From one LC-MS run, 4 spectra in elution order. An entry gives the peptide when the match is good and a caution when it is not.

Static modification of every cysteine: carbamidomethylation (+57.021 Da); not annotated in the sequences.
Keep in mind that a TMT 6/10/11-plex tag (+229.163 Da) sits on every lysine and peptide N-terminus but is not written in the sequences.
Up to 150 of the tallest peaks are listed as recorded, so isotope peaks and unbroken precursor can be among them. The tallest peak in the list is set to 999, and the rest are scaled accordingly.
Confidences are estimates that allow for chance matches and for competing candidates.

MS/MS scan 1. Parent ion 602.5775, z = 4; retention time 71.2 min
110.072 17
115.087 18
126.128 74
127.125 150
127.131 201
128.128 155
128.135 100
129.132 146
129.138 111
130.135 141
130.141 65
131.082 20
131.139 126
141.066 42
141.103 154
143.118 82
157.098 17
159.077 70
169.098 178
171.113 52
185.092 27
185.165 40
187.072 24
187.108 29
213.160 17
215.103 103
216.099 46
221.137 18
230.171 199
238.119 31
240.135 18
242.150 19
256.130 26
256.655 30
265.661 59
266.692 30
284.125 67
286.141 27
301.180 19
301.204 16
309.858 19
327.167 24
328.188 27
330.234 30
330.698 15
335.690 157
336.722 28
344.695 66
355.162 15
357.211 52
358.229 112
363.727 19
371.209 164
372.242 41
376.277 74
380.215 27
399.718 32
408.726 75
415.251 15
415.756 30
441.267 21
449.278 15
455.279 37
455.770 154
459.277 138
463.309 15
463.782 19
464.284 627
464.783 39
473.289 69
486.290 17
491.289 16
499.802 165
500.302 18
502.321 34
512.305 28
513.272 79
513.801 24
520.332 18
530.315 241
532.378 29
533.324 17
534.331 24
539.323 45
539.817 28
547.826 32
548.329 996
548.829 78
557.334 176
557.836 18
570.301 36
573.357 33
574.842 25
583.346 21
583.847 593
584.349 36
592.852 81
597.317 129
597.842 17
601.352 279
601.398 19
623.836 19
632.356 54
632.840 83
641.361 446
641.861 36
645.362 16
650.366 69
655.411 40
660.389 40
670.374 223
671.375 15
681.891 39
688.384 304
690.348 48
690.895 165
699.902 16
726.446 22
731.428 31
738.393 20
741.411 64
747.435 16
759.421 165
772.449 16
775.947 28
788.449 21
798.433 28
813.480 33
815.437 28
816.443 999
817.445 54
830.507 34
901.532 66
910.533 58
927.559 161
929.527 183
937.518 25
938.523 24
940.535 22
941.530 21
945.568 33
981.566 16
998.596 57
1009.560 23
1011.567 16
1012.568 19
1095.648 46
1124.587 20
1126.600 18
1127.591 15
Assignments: y1 (376.277); y2 (532.378); y2^2 (266.692); y7^2 (513.272); y9^2 (597.317); y10^2 (632.840); y11^2 (690.348); b1 (358.229); b2 (459.277); b3 (530.315); b5 (688.384); b6 (759.421); b7 (816.443); b8 (929.527); y3-H3PO4^2 (301.204); y4-H3PO4^2 (336.722); y5-H3PO4^2 (372.242); y6-H3PO4 (830.507); y6-H3PO4^2 (415.756); y7-H3PO4 (927.559); y7-H3PO4^2 (464.284); y8-H3PO4 (998.596); y8-H3PO4^2 (499.802); y9-H3PO4 (1095.648); y9-H3PO4^2 (548.329); y10-H3PO4^2 (583.847); y10-H2O^2 (623.836); y11-H3PO4^2 (641.361); y12-H3PO4^2 (690.895); y13-H3PO4^2 (747.435); y14-H3PO4^2 (775.947); b2-H2O (441.267); b3-H2O (512.305); b4-H2O (583.346); b5-H2O (670.374); b6-H2O (741.411); b7-H2O (798.433); b9-NH3 (1011.567); b10-NH3 (1126.600); a1 (330.234); a3 (502.321); a5 (660.389); a6 (731.428); a7 (788.449); a8 (901.532); internal AS-CO (131.082); internal AS-H2O (141.066); internal AP-CO (141.103); internal GL-CO (143.118); internal PS-CO (157.098); internal AS (159.077); internal AP (169.098); internal GL (171.113); internal PS (185.092); internal LV-CO (185.165); internal DA (187.072); internal VD-CO (187.108); internal LV (213.160); internal VD (215.103); internal SAG (216.099); internal APS-H2O (238.119); internal APA (240.135); internal AGL (242.150); internal APS (256.130); internal DAP (284.125); internal VDA (286.141); internal APSA (327.167); internal LVD (328.188); internal DAPA (355.162); cleaved tag (230.171); reporter ion (126.128); reporter ion (127.125); reporter ion (127.131); reporter ion (128.128); reporter ion (128.135); reporter ion (129.132); reporter ion (129.138); reporter ion (130.135); reporter ion (130.141); reporter ion (131.139); y7-H3PO4^2 iso1 (464.783); y8-H3PO4^2 iso1 (500.302); y9-H3PO4^2 iso1 (548.829); y10-H3PO4^2 iso1 (584.349); y11-H3PO4^2 iso1 (641.861); b5-H2O iso1 (671.375); b7 iso1 (817.445); b9-NH3 iso1 (1012.568)
Best match: QTAASAGLVDAPAPSAAS[Phospho]RK [fairly high, 95%]
Formula: C94[13C]8H174N27[15N]2O35P
Species: Mus musculus

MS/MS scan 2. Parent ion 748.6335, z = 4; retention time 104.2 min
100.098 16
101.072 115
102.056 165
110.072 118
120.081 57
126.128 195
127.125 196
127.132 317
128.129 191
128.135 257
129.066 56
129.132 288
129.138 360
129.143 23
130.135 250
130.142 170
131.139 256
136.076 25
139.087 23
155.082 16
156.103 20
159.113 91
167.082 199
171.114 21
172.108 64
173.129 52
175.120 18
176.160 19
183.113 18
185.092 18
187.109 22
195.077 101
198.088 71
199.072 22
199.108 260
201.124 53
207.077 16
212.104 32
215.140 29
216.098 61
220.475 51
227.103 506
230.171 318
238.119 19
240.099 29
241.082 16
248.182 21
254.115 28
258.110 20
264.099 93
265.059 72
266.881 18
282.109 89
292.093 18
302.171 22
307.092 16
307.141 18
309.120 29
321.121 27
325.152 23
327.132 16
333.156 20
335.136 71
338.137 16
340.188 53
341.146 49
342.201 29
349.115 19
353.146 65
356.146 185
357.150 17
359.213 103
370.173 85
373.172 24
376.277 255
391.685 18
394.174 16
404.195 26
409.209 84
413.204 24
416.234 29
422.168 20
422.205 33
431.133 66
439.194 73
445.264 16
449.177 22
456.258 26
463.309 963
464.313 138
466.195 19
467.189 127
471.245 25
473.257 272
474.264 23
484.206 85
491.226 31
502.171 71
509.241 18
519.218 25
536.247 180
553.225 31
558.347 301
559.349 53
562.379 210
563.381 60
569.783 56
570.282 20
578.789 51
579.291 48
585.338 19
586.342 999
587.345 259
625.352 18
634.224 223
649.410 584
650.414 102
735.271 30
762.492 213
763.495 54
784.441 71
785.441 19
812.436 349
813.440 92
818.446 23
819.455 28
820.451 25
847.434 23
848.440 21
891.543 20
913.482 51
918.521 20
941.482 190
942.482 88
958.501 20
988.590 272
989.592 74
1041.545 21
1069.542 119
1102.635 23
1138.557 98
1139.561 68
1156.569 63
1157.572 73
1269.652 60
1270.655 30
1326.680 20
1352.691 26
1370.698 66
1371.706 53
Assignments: y1 (376.277); y2 (463.309); y3 (562.379); y4 (649.410); y5 (762.492); y6 (891.543); y7 (988.590); y8 (1102.635); b1 (359.213); b2 (416.234); b3 (473.257); b4 (586.342); b6 (812.436); b7 (941.482); b8 (1069.542); b9 (1156.569); b10 (1269.652); b11 (1370.698); y18-H3PO4^2 (1041.545); b9-H2O (1138.557); b11-H2O (1352.691); a3 (445.264); a4 (558.347); a6 (784.441); a7 (913.482); internal SV-CO (159.113); internal PS-H2O (167.082); internal GL (171.114); internal SL-CO (173.129); internal SL-H2O (183.113); internal PS (185.092); internal SV (187.109); internal QS-H2O (198.088); internal TP (199.108); internal SL (201.124); internal NP (212.104); internal LT (215.140); internal QS (216.098); internal PE (227.103); internal EQ-H2O (240.099); internal EQ (258.110); internal PS[Phospho] (265.059); internal SLT (302.171); internal PEE-H2O (338.137); internal LPE (340.188); internal NPE (341.146); internal PEE (356.146); internal PSAN (370.173); internal PEEQ (484.206); internal PS[Phospho]PSAN (634.224); Imm-Q (101.072); Imm-E (102.056); cleaved tag (230.171); reporter ion (126.128); reporter ion (127.125); reporter ion (127.132); reporter ion (128.129); reporter ion (128.135); reporter ion (129.132); reporter ion (129.138); reporter ion (129.143); reporter ion (130.135); reporter ion (130.142); reporter ion (131.139); internal PEE iso1 (357.150); y2 iso1 (464.313); b3 iso1 (474.264); a4 iso1 (559.349); y3 iso1 (563.381); b4 iso1 (587.345); y4 iso1 (650.414); y5 iso1 (763.495); a6 iso1 (785.441); b6 iso1 (813.440); b7 iso1 (942.482); y7 iso1 (989.592); b9-H2O iso1 (1139.561); b9 iso1 (1157.572); b10 iso1 (1270.655); b11 iso1 (1371.706)
Best match: EGGLPEEQSLTPS[Phospho]PSANPEISVSK [medium, 80%]; alternatively EGGLPEEQSLTPSPS[Phospho]ANPEISVSK [very low, 10%]; alternatively EGGLPEEQSLT[Phospho]PSPSANPEISVSK [very low, 10%]
Species: Mus musculus

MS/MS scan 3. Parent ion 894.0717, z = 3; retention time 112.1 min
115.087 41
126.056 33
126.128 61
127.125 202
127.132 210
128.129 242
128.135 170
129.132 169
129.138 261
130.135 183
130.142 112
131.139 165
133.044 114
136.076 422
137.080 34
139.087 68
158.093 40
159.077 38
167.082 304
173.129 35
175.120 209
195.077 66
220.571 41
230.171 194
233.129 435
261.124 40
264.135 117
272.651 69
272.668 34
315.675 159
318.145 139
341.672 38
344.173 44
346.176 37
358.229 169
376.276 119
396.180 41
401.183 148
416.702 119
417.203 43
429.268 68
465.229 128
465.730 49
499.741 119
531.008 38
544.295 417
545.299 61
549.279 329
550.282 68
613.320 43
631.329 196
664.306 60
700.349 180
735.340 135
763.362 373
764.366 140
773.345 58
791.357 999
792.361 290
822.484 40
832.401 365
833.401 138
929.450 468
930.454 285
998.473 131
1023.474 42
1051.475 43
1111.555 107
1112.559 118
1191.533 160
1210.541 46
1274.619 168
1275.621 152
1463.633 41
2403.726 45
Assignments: y1 (175.120); y4 (549.279); y5 (664.306); y6 (735.340); y7 (832.401); y7^2 (416.702); y8 (929.450); y8^2 (465.229); b1 (358.229); b2 (429.268); b3 (544.295); b4 (631.329); b5 (791.357); b7 (1051.475); y1-NH3 (158.093); y2-NH3 (344.173); y9-H3PO4 (998.473); y9-H3PO4^2 (499.741); y10-H3PO4 (1111.555); y11-H3PO4 (1274.619); b4-H2O (613.320); b5-H2O (773.345); b9-H2O (1191.533); a5 (763.362); a7 (1023.474); internal GT (159.077); internal PY-CO (233.129); internal PY (261.124); internal PYG (318.145); Imm-C(cam) (133.044); Imm-Y (136.076); cleaved tag (230.171); reporter ion (126.128); reporter ion (127.125); reporter ion (127.132); reporter ion (128.129); reporter ion (128.135); reporter ion (129.132); reporter ion (129.138); reporter ion (130.135); reporter ion (130.142); reporter ion (131.139); Imm-Y iso1 (137.080); y7^2 iso1 (417.203); y8^2 iso1 (465.730); b3 iso1 (545.299); y4 iso1 (550.282); a5 iso1 (764.366); b5 iso1 (792.361); y7 iso1 (833.401); y8 iso1 (930.454); y10-H3PO4 iso1 (1112.559); y11-H3PO4 iso1 (1275.621)
Best match: QADSCPYGTVYLS[Phospho]PPADTSWR [high, 99%]
Formula: C112[13C]4H172N28[15N]O40PS
Species: Mus musculus

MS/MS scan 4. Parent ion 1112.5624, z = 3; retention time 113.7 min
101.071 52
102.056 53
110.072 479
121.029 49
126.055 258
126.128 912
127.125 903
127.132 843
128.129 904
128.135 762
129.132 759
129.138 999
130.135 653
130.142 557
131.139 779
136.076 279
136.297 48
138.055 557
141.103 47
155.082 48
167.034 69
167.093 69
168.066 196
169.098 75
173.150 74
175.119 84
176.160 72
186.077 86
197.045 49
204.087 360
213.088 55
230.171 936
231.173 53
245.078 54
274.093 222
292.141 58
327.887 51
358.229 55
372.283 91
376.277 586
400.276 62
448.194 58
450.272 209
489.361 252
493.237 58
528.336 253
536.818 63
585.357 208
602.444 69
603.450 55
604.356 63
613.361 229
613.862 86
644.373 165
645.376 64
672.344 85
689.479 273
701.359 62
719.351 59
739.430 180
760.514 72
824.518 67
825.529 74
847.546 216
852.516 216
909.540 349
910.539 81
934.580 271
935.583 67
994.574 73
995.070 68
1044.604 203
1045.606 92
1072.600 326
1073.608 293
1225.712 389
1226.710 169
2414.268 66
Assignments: y1 (376.277); y2 (489.361); y3 (602.444); y4 (689.479); y5 (760.514); y6 (847.546); y7 (934.580); y10 (1225.712); y10^2 (613.361); b2 (400.276); b3 (528.336); b4 (585.357); b6 (739.430); b7 (852.516); b8 (909.540); b9 (1072.600); y10-H2O^2 (604.356); a2 (372.283); a7 (824.518); a9 (1044.604); internal GP (155.082); internal ED (245.078); internal PGH (292.141); Imm-Q (101.071); Imm-E (102.056); Imm-H (110.072); Imm-Y (136.076); cleaved tag (230.171); reporter ion (126.128); reporter ion (127.125); reporter ion (127.132); reporter ion (128.129); reporter ion (128.135); reporter ion (129.132); reporter ion (129.138); reporter ion (130.135); reporter ion (130.142); reporter ion (131.139); cleaved tag iso1 (231.173); y3 iso1 (603.450); y10^2 iso1 (613.862); b8 iso1 (910.539); y7 iso1 (935.583); a9 iso1 (1045.606); b9 iso1 (1073.608); y10 iso1 (1226.710)
Best match: GLQGPGLGYPTS[Phospho]STEDLQPGHSSASLIK [very low, 35%]; alternatively GLQGPGLGYPT[Phospho]SSTEDLQPGHSSASLIK [very low, 30%]; alternatively GLQGPGLGYPTSS[Phospho]TEDLQPGHSSASLIK [very low, 15%]; alternatively GLQGPGLGYPTSST[Phospho]EDLQPGHSSASLIK [very low, 10%]

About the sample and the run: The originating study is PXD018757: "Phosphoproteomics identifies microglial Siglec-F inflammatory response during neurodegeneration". Species of origin: Mus musculus. The sample: method: TMT labelled, phosphopeptide enrichment, LC-MS/MS. The peptides come from proteins digested with trypsin. Precursors were fragmented using HCD.